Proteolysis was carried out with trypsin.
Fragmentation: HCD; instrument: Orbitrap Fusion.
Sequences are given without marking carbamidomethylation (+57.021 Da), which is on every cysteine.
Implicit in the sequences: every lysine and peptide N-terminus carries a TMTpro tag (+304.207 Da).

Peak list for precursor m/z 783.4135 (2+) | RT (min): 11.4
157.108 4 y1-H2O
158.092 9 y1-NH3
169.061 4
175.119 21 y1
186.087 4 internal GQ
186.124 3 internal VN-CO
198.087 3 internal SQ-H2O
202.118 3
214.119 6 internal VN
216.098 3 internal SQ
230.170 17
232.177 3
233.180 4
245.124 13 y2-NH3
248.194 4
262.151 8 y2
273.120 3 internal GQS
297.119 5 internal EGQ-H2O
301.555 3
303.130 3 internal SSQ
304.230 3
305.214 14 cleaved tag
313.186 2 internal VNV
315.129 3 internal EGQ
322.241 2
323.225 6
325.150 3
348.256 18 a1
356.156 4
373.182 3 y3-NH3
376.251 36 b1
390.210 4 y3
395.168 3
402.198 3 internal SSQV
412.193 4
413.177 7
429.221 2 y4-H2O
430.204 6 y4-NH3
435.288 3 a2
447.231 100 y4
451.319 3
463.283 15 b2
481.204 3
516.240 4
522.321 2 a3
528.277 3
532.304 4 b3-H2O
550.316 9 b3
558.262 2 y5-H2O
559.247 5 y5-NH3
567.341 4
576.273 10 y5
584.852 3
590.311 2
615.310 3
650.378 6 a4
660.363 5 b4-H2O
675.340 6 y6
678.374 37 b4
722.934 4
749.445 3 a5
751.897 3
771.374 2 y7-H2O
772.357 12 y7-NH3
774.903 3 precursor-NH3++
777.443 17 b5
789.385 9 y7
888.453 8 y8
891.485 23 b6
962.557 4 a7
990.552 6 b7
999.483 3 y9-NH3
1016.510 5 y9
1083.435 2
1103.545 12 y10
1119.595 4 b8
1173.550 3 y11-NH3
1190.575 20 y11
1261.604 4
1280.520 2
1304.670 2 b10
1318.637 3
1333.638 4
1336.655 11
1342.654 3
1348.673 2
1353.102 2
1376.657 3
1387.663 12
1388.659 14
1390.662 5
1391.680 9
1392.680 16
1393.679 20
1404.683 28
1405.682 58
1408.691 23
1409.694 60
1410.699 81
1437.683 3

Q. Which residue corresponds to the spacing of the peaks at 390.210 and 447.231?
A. Gap: 57.021 | Match: glycine (G) | Residue mass: 57.021

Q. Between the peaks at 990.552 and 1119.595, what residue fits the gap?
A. Peak-to-peak difference 129.043; matches glutamate (E), residue mass 129.043.

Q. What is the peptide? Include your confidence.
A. ASSQVNVEGQSR, 99%

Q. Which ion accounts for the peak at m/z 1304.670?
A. That's b10 at m/z 1304.670, in other words the first 10 residues (ASSQVNVEGQ), charge 1+.